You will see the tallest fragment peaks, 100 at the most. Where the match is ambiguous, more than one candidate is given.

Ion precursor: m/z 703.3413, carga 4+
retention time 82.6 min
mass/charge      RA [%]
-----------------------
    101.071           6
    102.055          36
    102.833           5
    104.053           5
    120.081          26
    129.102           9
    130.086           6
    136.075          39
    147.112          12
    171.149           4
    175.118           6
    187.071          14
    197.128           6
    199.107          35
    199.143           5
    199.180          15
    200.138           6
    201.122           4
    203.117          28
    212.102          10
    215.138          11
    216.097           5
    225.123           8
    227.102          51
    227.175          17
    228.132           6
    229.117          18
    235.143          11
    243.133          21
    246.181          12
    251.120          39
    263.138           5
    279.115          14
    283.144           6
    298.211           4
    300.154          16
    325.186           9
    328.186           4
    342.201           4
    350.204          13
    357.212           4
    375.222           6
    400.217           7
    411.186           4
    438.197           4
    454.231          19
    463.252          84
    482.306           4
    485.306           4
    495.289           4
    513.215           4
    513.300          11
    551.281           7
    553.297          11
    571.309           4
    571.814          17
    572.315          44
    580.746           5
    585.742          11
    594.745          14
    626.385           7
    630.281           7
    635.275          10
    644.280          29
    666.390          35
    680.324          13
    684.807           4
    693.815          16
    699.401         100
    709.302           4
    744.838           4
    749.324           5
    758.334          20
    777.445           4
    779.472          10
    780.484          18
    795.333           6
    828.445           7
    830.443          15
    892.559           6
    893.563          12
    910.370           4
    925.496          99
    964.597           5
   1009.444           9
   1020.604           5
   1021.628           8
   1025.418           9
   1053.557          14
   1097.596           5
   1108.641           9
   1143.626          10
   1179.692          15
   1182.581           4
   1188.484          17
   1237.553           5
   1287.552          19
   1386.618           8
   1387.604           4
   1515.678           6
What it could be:
1) FMSDGKEETYVVELEGAPEPNIEVK: 99%
PTMs: none | Chemical formula: C124H192N28O44S | Calculated mass: 2809.3368 Da | Error: -0.2 ppm | Cleavages seen: 14 of 24 | Measured neutral mass: 2809.336 Da | Residues whose order the peaks leave open: F1-M2, S3-E7, E8-T9, L14-E15, G16-A17, P20-I22
Ion assignments: 147.11 is y1 +K, 246.18 is y2 +V, 375.22 is y3 +E, 699.40 is y6 +PNI, 350.20 is y6^2, 828.45 is y7 +E, 925.50 is y8 +P, 463.25 is y8^2, 1053.56 is y10 +GA, 279.12 is b2 +FM, 795.33 is b7, 1025.42 is b9 +ET, 513.22 is b9^2, 1188.48 is b10 +Y, 594.75 is b10^2, 1287.55 is b11 +V, 644.28 is b11^2, 1386.62 is b12 +V, 693.82 is b12^2, 758.33 is b13^2 +E, 129.10 is y1-H2O, 130.09 is y1-NH3, 357.21 is y3-H2O, 585.74 is b10-H2O^2, 635.28 is b11-H2O^2, 684.81 is b12-H2O^2, 749.32 is b13-H2O^2, 251.12 is a2, 171.15 is int. VV-CO, 187.07 is int. EG, 199.11 is int. PE-CO, 199.14 is int. VV, 200.14 is int. NI-CO, 201.12 is int. VE-CO, 212.10 is int. PN, 215.14 is int. EL-CO, 225.12 is int. EL-H2O, 227.10 is int. PE, 228.13 is int. NI, 229.12 is int. VE, 235.14 is int. YV-CO, 243.13 is int. EL, 263.14 is int. YV, 300.15 is int. LEG, 325.19 is int. PNI, 328.19 is int. VVE, 342.20 is int. VEL, 438.20 is int. PEPN, 454.23 is int. EPNI, 551.28 is int. PEPNI, 553.30 is int. PNIEV, 680.32 is int. PEPNIE, 102.06 is imm E, 104.05 is imm M, 120.08 is imm F, 136.08 is imm Y

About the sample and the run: organism=Marchantia polymorpha. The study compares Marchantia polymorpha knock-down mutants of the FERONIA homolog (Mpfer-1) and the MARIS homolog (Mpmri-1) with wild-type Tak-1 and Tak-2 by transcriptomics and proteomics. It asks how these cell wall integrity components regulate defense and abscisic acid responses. Sample details: run type: fraction series; material: thallus with rhizoids; pooled conditions: Tak-1, Tak-2, Mpfer-1, Mpmri-1; extract: strong cation exchange fractionation; fraction: SCX fraction 7. Peptides were generated by digestion with trypsin. Data were collected with HCD fragmentation on Q Exactive Plus.